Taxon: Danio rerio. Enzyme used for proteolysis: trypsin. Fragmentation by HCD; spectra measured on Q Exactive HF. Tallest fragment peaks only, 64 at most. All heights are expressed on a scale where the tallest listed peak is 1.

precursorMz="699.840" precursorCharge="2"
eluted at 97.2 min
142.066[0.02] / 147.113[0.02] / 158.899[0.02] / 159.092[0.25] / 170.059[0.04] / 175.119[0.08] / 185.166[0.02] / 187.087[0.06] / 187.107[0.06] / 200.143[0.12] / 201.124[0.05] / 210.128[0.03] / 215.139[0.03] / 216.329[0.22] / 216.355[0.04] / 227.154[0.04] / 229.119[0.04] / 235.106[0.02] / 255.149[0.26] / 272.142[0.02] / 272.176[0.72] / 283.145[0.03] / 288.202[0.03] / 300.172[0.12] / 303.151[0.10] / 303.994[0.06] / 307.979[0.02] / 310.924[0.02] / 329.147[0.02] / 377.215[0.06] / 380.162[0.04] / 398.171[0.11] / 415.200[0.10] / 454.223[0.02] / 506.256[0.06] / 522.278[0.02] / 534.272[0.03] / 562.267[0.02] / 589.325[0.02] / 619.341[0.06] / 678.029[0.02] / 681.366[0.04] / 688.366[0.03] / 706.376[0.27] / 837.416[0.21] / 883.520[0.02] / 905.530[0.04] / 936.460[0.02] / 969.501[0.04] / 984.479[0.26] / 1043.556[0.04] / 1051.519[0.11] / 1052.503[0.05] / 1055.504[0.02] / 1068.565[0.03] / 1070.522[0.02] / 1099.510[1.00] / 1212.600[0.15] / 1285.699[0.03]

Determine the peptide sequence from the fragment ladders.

Precursor (2+) at m/z 699.840: neutral mass 1397.665 Da.

y ladder, starting at 19.018 for water plus a proton, read from the C-terminus:
y1 175.119: +156.101 = R
y3 377.215: +202.096 = a gap consistent with A + M, or T + T
y4 506.256: +129.041 = E
y5 619.341: +113.085 = L/I
y6 706.376: +87.035 = S
y7 837.416: +131.040 = M
y8 984.479: +147.063 = F
y9 1099.510: +115.031 = D
y10 1212.600: +113.090 = L/I
Delta mass, final y ion to intact peptide (MH+): 186.07 = W

Reading from the N-terminal end, the b series starts at a proton (1.007):
b2 300.172: +299.165 = a gap consistent with L/I + W
b3 415.200: +115.028 = D
b4 562.267: +147.067 = F

Combined: WLDFMSLE[202.096]R. These steps give only the mass of each gap. Mass does not tell L from I, so L stands for either.

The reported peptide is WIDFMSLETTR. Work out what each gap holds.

202.096 = TT (calculated 202.095)
Total: 1397.665 Da calculated, 1397.665 Da from the precursor.

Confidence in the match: near certain
Peak identities: y1 +R = 175.119, y3 +TT = 377.215, y4 +E = 506.256, y5 +L = 619.341, y6 +S = 706.376, y7 +M = 837.416, y8 +F = 984.479, y9 +D = 1099.510, y10 +I = 1212.600, b2 +WI = 300.172, b3 +D = 415.200, b4 +F = 562.267, y6-H2O = 688.366, a2 = 272.176, a4 = 534.272, SL internal = 201.124, ID internal = 229.119, imm(W) = 159.092